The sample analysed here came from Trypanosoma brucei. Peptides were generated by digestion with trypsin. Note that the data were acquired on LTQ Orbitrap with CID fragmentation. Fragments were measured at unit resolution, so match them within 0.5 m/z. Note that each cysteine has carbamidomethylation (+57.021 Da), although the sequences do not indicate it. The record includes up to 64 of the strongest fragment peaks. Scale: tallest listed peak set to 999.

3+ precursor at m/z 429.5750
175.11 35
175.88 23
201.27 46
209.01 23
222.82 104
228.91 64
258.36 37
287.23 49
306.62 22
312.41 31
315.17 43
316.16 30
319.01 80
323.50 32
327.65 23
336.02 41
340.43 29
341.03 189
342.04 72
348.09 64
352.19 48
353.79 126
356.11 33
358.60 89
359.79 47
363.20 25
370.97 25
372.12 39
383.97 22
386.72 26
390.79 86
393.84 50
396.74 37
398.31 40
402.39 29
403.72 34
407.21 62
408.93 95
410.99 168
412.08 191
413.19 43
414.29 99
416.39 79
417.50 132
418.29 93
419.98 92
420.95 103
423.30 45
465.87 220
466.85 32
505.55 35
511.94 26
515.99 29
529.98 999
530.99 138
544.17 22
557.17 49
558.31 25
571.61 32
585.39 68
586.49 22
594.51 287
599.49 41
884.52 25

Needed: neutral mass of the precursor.
Subtract 1.00728 from the m/z and multiply the result by 3: 1285.703 Da.

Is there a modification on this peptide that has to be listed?
None to report.

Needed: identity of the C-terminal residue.
Arginine (R)

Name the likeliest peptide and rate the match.
  VEKVEEELRR (prob. 0.99)

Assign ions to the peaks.
y1: 175.11
y3++: 222.82
y6++: 416.39
y7++: 465.87
y8++: 529.98
y8+++: 353.79
y9++: 594.51

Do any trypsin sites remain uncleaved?
The sequence shows 2: after K3 and R9.

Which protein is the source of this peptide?
73 kDa paraflagellar rod protein (Tb03.26J7.510, Q580L2), residues 139 to 148.

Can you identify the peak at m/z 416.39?
The peak at m/z 416.39 comes from y6++, that is, the last 6 residues (EEELRR), charge 2+.

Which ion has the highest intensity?
m/z 529.98: y8++, the last 8 residues (KVEEELRR), charge 2+.